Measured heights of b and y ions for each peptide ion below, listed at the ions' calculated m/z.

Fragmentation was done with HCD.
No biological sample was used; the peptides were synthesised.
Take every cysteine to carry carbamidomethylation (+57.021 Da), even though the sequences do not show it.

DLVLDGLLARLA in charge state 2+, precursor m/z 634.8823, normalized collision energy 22
203.1390 4 <y2>
229.1183 60 <b2>
328.1867 100 <b3>
359.2401 8 <y3>
430.2773 13 <y4>
441.2708 28 <b4>
471.2926 40 <y9++>
520.8268 32 <y10++>
533.8164 4 <b10++>
543.3613 18 <y5>
556.2977 1 <b5>
577.3688 1 <y11++>
590.3585 6 <b11++>
613.3192 5 <b6>
656.4454 9 <y6>
713.4669 6 <y7>
726.4033 8 <b7>
828.4938 92 <y8>
839.4873 4 <b8>
910.5244 3 <b9>
941.5778 81 <y9>
1040.6462 11 <y10>
1066.6255 4 <b10>

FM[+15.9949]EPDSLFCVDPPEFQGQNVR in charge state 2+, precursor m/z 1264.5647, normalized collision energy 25
175.1190 5 <y1>
274.1874 1 <y2>
295.1111 4 <b2>
388.2303 3 <y3>
424.1537 6 <b3>
516.2889 1 <y4>
573.3104 10 <y5>
586.2964 1 <y10++>
636.2334 4 <b5>
701.3689 6 <y6>
723.2654 3 <b6>
773.3594 1 <y13++>
836.3495 12 <b7>
848.4373 8 <y7>
977.4799 1 <y8>
983.4179 10 <b8>
1052.9915 4 <y18++>
1074.5327 5 <y9>
1117.5128 1 <y19++>
1143.4485 4 <b9>
1171.5854 100 <y10>
1242.5170 9 <b10>
1286.6124 21 <y11>
1357.5439 25 <b11>
1385.6808 5 <y12>
1545.7114 8 <y13>
1692.7799 5 <y14>

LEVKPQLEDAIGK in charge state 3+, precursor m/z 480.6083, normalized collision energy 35
147.1128 79 <y1>
159.1128 15 <y3++>
204.1343 72 <y2>
243.1339 68 <b2>
317.2183 18 <y3>
388.2554 28 <y4>
485.7638 100 <y9++>
503.2824 20 <y5>
549.8113 48 <y10++>
599.3455 19 <y11++>
632.3250 21 <y6>
647.3561 6 <b12++>
663.8668 16 <y12++>
695.4086 15 <b6>
873.4677 9 <y8>
970.5204 98 <y9>

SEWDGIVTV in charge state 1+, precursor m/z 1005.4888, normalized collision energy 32
217.0819 50 <b2>
219.1339 22 <y2>
318.2024 7 <y3>
403.1612 37 <b3>
518.1882 34 <b4>
575.2096 100 <b5>
688.2937 66 <b6>
787.3621 16 <b7>

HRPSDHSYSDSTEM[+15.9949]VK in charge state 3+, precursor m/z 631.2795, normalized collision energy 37
147.1128 24 <y1>
246.1812 11 <y2>
294.1673 31 <b2>
297.1432 33 <b5++>
365.6726 53 <b6++>
393.2166 12 <y3>
409.1886 46 <b7++>
534.2363 7 <b9++>
591.7498 14 <b10++>
593.2791 100 <b5>
710.3389 14 <y6>
730.3380 7 <b6>
750.3109 13 <b13++>
817.3700 8 <b7>
825.3658 8 <y7>
912.3979 17 <y8>
1162.4933 8 <y10>

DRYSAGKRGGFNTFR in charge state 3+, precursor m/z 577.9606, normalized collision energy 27
175.1190 100 <y1>
272.1353 25 <b2>
322.1874 12 <y2>
467.7463 41 <b8++>
524.7678 13 <b10++>
570.3071 22 <y10++>
593.2678 13 <b5>
605.8256 14 <y11++>
649.3416 34 <y12++>
655.3234 23 <b12++>
684.3464 15 <y5>
705.8473 32 <b13++>
730.8733 97 <y13++>
779.3815 78 <b14++>
798.3893 31 <y7>

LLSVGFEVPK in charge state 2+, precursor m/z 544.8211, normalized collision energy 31
147.1128 6 <y1>
227.1754 57 <b2>
244.1656 41 <y2>
314.2074 10 <b3>
343.2340 8 <y3>
431.7371 1 <y8++>
488.2791 3 <y9++>
617.3657 2 <b6>
676.3665 40 <y6>
775.4349 16 <y7>
862.4669 100 <y8>
975.5510 11 <y9>

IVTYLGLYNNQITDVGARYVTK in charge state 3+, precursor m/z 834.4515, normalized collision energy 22
147.1128 3 <y1>
213.1598 26 <b2>
248.1605 2 <y2>
314.2074 11 <b3>
477.2708 14 <b4>
590.3548 14 <b5>
647.3763 5 <b6>
732.8939 3 <y13++>
760.4603 5 <b7>
789.9153 14 <y14++>
871.4470 34 <y15++>
893.5203 3 <y8>
927.9891 16 <y16++>
956.4998 100 <y17++>
1013.0418 35 <y18++>
1094.5735 18 <y19++>
1145.0973 41 <y20++>

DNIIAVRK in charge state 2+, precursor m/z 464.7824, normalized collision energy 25
147.1128 3 <y1>
230.0771 79 <b2>
293.7054 1 <y5++>
303.2139 5 <y2>
343.1612 37 <b3>
350.2474 14 <y6++>
391.7296 1 <b7++>
402.2823 11 <y3>
407.2689 13 <y7++>
473.3195 64 <y4>
527.2824 2 <b5>
586.4035 100 <y5>
626.3508 1 <b6>
699.4875 22 <y6>
782.4519 4 <b7>

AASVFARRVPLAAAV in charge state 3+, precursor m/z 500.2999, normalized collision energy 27
118.0863 24 <y1>
143.0815 5 <b2>
189.1234 12 <y2>
230.1135 1 <b3>
260.1605 1 <y3>
430.2485 1 <b8++>
479.7827 1 <b9++>
528.3091 1 <b10++>
541.3344 1 <y6>
584.8511 5 <b11++>
585.8589 2 <y11++>
620.3697 25 <b12++>
635.3931 2 <y12++>
655.8882 79 <b13++>
678.9092 24 <y13++>
691.4068 100 <b14++>
714.4277 4 <y14++>

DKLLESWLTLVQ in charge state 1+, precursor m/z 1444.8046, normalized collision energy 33
147.0764 18 <y1>
244.1292 28 <b2>
246.1448 11 <y2>
357.2133 44 <b3>
470.2973 37 <b4>
686.3719 56 <b6>
872.4512 95 <b7>
985.5353 100 <b8>
1086.5830 76 <b9>
1199.6670 67 <b10>
1298.7355 58 <b11>

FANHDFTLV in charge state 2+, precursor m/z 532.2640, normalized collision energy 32
118.0863 80 <y1>
219.1128 6 <b2>
231.1703 49 <y2>
293.1244 2 <b5++>
332.2180 1 <y3>
333.1557 3 <b3>
366.6586 2 <b6++>
417.1825 10 <b7++>
470.2146 18 <b4>
473.7245 1 <b8++>
585.2416 66 <b5>
732.3100 52 <b6>
833.3577 100 <b7>
845.4152 2 <y7>
916.4523 1 <y8>
946.4418 19 <b8>

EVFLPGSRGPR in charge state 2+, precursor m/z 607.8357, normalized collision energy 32
175.1190 16 <y1>
229.1183 66 <b2>
272.1717 4 <y2>
286.6668 2 <y5++>
329.1932 10 <y3>
363.7039 43 <y7++>
376.1867 60 <b3>
420.2459 18 <y8++>
489.2708 5 <b4>
493.7802 37 <y9++>
543.3143 43 <y10++>
629.3478 7 <y6>
726.4006 100 <y7>
839.4846 14 <y8>
886.4781 3 <b8>
986.5530 15 <y9>
1040.5524 4 <b10>

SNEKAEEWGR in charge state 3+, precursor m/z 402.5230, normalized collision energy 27
175.1190 17 <y1>
202.0822 21 <b2>
209.6135 7 <y3++>
232.1404 79 <y2>
331.1248 6 <b3>
418.2197 100 <y3>
438.2221 26 <y7++>
502.7434 17 <y8++>
530.2569 10 <b5>
547.2623 46 <y4>
559.7649 26 <y9++>
659.2995 11 <b6>
676.3049 28 <y5>
747.3420 69 <y6>
788.3421 6 <b7>
875.4370 6 <y7>